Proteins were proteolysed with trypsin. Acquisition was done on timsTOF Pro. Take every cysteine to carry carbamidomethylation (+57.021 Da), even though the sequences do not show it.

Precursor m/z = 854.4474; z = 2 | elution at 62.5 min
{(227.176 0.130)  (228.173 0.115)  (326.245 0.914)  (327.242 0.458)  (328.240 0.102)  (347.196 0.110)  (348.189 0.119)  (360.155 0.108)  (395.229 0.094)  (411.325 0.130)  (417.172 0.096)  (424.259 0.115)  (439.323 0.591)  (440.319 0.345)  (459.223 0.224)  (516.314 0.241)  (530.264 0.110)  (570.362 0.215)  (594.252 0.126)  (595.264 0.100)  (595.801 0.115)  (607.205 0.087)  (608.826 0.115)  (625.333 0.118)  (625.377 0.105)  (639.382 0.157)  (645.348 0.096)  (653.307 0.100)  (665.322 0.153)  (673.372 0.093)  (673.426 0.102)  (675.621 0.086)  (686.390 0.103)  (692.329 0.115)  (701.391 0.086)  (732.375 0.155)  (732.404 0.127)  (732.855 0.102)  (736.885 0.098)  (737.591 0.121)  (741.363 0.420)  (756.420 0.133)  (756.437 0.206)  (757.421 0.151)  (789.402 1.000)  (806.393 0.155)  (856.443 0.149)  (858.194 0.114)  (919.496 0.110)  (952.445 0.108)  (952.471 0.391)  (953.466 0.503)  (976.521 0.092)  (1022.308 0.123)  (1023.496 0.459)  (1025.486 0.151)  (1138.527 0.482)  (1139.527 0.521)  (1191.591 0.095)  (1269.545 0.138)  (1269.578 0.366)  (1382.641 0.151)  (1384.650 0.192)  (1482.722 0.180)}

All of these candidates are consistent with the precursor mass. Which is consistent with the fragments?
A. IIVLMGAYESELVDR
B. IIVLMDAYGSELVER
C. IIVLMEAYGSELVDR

B; IIVLMDAYGSELVER.

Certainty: near certain, 99%
Labelled peaks: 227.176 b2; 326.245 b3; 360.155 internal LMD; 439.323 b4; 459.223 internal VLMD; 516.314 y4; 570.362 b5; 645.348 y5; 732.375 y6; 732.855 y13-NH3++; 741.363 y13++; 756.437 b7; 789.402 y7; 919.496 b8; 952.471 y8; 976.521 b9; 1023.496 y9; 1138.527 y10; 1139.527 y10 M+1; 1269.578 y11; 1382.641 y12